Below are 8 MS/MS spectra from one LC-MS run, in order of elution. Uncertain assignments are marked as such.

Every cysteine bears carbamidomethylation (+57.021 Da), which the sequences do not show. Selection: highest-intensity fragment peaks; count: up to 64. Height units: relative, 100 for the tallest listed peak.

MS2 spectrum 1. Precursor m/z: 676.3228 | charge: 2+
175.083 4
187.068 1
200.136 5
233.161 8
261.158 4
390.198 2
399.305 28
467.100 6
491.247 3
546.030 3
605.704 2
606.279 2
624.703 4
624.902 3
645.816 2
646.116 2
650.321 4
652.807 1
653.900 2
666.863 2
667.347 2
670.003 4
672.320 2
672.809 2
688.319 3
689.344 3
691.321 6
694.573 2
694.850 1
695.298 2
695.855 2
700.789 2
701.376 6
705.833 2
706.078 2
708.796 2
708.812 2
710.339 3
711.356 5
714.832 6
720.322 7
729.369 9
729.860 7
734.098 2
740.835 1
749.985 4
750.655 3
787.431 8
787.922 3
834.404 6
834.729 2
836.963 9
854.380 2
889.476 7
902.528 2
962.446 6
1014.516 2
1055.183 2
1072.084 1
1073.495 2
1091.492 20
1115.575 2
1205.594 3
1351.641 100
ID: FLEEINDSGEAK - probable, 90%
Precursor mass error: +0.5 ppm
Bond coverage: 5 of 11
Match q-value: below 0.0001
Order not shown by the fragments: F1-L2, E4-I5, S8-K12
Fragment ions: {"a2": 233.16, "b2": 261.16, "b3": 390.20, "y5": 491.25, "y6": 606.28, "y7": 720.32, "y9": 962.45, "y10-H2O": 1073.50, "y10": 1091.49, "p": 1351.64}

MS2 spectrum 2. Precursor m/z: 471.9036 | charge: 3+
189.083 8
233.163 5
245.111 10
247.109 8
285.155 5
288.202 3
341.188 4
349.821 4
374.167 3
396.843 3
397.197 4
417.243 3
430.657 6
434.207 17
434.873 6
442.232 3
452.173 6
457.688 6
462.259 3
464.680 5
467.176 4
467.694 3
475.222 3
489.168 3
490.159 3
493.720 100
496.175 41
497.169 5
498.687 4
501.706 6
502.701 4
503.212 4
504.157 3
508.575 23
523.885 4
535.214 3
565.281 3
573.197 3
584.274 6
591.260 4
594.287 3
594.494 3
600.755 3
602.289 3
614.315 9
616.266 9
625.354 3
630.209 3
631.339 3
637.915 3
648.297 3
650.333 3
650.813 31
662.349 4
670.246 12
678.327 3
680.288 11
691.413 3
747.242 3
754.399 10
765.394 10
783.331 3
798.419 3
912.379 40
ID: IPEFETLDQHGK - probable, 90%
Precursor mass error: -3.3 ppm
Bond coverage: 5 of 11
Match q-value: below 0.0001
Order not shown by the fragments: E3-E5, T6-L7, D8-Q9, H10-K12
Fragment ions: {"y3": 341.19, "y5": 584.27, "y10^2": 602.29, "y11^2": 650.81, "y7": 798.42}

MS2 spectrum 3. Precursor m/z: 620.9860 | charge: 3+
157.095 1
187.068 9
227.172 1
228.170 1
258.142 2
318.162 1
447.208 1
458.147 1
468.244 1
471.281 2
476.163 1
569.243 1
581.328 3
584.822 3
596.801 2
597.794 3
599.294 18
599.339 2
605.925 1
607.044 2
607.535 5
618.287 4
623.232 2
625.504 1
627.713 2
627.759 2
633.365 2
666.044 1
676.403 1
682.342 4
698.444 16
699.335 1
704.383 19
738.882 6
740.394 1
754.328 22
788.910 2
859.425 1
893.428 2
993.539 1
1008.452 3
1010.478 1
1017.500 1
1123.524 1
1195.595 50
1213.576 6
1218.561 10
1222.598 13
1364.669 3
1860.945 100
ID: VGEVIIEIDDGSKTEEK - probable, 90%
Precursor mass error: -0.1 ppm
Bond coverage: 5 of 16
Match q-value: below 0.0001
Order not shown by the fragments: V1-G2, E3-V4, I6-I8, D10-K17
Fragment ions: {"b2": 157.10, "a3": 258.14, "y8^2": 447.21, "y12^2": 682.34, "y13^2": 738.88, "y8": 893.43, "y9": 1008.45, "p": 1860.95}

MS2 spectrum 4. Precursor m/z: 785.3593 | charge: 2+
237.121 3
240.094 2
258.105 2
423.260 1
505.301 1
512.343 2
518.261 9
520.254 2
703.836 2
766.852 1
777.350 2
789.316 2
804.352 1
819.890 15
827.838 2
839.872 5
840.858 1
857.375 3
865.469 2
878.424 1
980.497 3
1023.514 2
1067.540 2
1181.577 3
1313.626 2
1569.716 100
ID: EQMNSDLEAEYIK - probable, 90%
Precursor mass error: +0.8 ppm
Bond coverage: 6 of 12
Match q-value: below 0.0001
Order not shown by the fragments: E1-Q2, L7-E10, Y11-K13
Fragment ions: {"b2-H2O": 240.09, "b2": 258.11, "y3": 423.26, "y7": 865.47, "y8": 980.50, "y9": 1067.54, "y10": 1181.58, "p": 1569.72}

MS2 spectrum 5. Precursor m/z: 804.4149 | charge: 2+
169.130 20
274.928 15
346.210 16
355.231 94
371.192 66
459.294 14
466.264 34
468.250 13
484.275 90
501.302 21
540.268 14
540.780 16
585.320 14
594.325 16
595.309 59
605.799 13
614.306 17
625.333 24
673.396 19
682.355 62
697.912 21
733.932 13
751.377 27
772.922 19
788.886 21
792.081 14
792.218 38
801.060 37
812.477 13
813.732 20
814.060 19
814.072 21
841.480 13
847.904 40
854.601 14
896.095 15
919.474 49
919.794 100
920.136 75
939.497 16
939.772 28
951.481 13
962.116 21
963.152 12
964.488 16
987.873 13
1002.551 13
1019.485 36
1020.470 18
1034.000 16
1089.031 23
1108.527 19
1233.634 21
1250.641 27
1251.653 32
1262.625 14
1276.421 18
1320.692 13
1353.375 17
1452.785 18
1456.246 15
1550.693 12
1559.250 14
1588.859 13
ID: VVFIVDETMGEALGK - uncertain, 60% or none of these - uncertain, 40%
Fragment ions: {"b3": 346.21, "b4": 459.29, "b6": 673.40, "y12": 1262.63}

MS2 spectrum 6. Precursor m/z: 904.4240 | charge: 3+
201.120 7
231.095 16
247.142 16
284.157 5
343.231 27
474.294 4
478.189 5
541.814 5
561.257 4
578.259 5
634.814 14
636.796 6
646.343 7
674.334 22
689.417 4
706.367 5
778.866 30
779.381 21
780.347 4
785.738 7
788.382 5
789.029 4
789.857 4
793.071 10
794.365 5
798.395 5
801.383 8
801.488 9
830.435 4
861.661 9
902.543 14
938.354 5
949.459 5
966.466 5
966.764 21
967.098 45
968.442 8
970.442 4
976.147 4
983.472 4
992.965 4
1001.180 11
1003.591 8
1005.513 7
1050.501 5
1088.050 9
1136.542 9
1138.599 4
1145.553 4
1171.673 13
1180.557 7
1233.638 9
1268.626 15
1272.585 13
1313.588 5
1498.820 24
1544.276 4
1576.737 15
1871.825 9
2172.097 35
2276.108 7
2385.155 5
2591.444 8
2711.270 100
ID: YYISSILPETSDSDFSLEEMKEK - uncertain, 60% or none of these - uncertain, 40%
Fragment ions: {"y17^2": 992.97, "y20^2": 1136.54, "y16": 1871.83, "y21": 2385.16, "p": 2711.27}

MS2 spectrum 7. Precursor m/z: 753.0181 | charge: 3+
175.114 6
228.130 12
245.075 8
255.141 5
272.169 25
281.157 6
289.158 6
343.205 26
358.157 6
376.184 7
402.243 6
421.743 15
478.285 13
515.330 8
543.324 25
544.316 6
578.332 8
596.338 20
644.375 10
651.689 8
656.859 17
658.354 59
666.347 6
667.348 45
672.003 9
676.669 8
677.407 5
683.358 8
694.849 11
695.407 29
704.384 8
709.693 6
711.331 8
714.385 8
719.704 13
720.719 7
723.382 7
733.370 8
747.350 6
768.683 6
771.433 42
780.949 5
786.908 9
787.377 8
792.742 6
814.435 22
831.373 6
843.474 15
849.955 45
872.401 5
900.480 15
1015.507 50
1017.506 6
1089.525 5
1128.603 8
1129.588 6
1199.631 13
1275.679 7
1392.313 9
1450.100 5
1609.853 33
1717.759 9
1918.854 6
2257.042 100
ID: VDFSIEDFSQDMAQEIINR - probable, 90%
Precursor mass error: -1.9 ppm
Bond coverage: 6 of 18
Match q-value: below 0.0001
Order not shown by the fragments: V1-Q10, D11-M12, A13-Q14, N18-R19
Fragment ions: {"y2": 289.16, "y3": 402.24, "y4": 515.33, "y5": 644.38, "p-NH3^3": 747.35, "y7": 843.47, "y9": 1089.53, "p": 2257.04}

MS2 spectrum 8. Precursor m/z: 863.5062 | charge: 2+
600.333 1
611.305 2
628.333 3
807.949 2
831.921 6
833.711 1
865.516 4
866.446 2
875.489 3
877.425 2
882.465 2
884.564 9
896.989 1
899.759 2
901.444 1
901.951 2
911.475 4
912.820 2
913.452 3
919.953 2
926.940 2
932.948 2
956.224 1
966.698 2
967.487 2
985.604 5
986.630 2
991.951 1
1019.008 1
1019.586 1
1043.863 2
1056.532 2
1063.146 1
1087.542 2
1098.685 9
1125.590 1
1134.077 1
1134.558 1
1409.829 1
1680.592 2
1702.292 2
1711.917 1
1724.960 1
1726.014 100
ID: LDATNILTPIVSVITR - outside chance, 30% or LDATNIITPIVSVITR - outside chance, 30% or none of these - uncertain, 40%
Fragment ions (best match): {"a6": 600.33, "b6-NH3": 611.31, "b6": 628.33, "y8": 884.56, "y9": 985.60, "y10": 1098.69, "y13-NH3": 1409.83, "p": 1726.01}

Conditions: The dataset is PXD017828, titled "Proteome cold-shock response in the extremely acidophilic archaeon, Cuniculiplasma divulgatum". Origin (species): Cuniculiplasma divulgatum. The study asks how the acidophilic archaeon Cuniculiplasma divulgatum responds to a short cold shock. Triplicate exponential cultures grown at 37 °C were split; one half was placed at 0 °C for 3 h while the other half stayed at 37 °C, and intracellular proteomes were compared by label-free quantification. Cells bead-beaten in ammonium bicarbonate with protease inhibitors; RapiGest denaturation, DTT/iodoacetamide, overnight trypsin digestion; glycophosphorylase B standard spiked; nanoACQUITY UPLC with SYNAPT G2-Si label-free quantification. Experimental condition: strain: S5 (JCM 30642T); material: cells; medium: modified DSMZ medium 88. Digested with trypsin.